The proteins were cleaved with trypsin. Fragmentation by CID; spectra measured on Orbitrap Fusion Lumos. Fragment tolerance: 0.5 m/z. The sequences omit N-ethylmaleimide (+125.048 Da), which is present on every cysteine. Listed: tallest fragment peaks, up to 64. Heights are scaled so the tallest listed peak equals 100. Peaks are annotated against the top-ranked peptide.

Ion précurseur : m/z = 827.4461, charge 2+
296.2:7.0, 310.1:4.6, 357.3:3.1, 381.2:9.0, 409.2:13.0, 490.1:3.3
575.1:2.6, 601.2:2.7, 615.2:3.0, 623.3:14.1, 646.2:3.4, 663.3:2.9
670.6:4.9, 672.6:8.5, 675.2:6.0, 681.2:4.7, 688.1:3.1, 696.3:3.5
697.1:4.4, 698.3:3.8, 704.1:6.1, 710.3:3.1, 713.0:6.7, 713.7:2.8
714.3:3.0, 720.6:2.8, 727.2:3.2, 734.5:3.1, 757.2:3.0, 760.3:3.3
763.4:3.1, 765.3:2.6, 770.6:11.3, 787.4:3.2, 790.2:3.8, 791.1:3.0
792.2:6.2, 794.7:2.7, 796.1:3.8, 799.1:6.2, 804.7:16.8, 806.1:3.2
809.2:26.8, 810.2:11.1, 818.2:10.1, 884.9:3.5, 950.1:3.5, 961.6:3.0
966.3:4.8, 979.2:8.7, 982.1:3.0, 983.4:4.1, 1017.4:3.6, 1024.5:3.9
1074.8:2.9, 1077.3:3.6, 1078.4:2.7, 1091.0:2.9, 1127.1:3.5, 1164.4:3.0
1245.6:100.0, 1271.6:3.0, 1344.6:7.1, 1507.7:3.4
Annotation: b3 (310.1), a4 (381.2), b4 (409.2), y4 (490.1), y11++ (623.3), y12++ (672.6), y14++ (770.6), precursor-H2O++ (818.2), b11 (1164.4), y11 (1245.6), y12 (1344.6), b14 (1507.7)
Peptide matches:
1. LPVVPANMQTIIDDK [99%]
Modified residues: none; Molecular formula: C73H124N18O23S; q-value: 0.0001; Stretches of unproven order: P2-V3, P5-I11, I12-D14